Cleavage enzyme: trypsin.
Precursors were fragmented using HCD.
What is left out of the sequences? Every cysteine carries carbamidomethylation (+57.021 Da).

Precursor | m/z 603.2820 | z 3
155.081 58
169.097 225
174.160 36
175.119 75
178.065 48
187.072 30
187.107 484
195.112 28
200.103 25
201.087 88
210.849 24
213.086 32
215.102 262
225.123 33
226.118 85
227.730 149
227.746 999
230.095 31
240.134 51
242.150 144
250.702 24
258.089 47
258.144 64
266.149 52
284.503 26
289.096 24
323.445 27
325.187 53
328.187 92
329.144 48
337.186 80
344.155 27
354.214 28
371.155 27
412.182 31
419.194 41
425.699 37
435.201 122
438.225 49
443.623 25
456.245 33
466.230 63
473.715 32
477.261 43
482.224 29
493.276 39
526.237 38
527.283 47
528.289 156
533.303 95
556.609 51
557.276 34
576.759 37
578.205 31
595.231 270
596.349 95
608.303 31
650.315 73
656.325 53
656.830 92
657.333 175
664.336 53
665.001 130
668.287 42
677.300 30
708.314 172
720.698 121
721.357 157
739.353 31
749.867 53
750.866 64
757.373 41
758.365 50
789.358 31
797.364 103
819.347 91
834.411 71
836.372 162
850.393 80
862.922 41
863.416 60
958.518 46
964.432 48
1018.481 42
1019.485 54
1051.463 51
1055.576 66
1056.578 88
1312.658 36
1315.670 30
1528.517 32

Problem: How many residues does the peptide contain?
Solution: It has 15 residues.

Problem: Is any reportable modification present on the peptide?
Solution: Modifications to report: none.

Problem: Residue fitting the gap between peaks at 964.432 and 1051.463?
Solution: Measured gap 87.031 versus residue mass 87.032: a match to serine (S).

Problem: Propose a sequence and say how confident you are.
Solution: DVLQAETSQQLCCQK (99%)

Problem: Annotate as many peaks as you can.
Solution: a2 (187.107), b2 (215.102), y2-NH3 (258.144), b3 (328.187), int(QAE) (329.144), int(SQQ) (344.155), y3 (435.201), b4 (456.245), y8^2+ (526.237), b5 (527.283), y9^2+ (576.759), y4-NH3 (578.205), y4 (595.231), b6 (656.325), y11-NH3^2+ (668.287), y5 (708.314), b7 (757.373), y13^2+ (797.364), y6-NH3 (819.347), y6 (836.372), y7 (964.432), y8 (1051.463)

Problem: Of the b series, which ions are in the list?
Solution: b2, b3, b4, b5, b6 and b7.